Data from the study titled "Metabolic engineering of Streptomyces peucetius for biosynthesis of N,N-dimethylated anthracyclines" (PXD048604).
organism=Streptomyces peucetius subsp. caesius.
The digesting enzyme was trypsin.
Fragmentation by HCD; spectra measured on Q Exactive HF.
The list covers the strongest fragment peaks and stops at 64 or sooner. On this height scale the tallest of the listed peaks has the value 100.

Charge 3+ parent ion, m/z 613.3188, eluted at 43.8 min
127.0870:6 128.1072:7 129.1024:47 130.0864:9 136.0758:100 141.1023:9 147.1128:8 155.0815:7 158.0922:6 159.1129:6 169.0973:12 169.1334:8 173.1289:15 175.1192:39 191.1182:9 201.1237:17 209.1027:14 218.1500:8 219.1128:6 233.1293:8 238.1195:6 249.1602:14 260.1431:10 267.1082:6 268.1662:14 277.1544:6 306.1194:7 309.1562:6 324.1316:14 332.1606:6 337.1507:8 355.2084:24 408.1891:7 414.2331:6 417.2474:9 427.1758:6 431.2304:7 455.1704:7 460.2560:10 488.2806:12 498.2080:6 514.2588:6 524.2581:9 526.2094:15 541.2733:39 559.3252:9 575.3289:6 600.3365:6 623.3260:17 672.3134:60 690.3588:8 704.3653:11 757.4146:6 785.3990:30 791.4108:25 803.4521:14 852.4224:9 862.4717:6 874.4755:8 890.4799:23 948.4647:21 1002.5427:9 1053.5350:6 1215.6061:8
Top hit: VTMKYPAVYLMGEHAK, 99%
Modifications: none; Theoretical neutral mass: 1836.9266 Da; Intensity explained: 67%; Bonds covered: 12 of 15; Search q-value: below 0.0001; Protein's organism: Streptomyces peucetius; Stretches of unproven order: V1-T2, P6-A7, G12-E13
Labelled peaks: 129.10 y1-H2O; 130.09 y1-NH3; 136.08 Y immonium; 141.10 internal PA-CO; 147.11 y1; 169.10 internal PA; 173.13 a2; 201.12 b2; 209.10 internal HA; 218.15 y2; 249.16 internal YL-CO; 260.14 internal MK; 267.11 internal EH; 268.17 internal PAV; 277.15 internal YL; 306.12 internal GEH-H2O; 324.13 internal GEH; 332.16 b3; 355.21 y3; 431.23 internal YPAV; 455.17 internal MGEH; 460.26 b4; 541.27 y5; 623.33 b5; 672.31 y6; 785.40 y7; 791.41 b7; 890.48 b8; 948.46 y8; 1053.54 b9; 1215.61 y11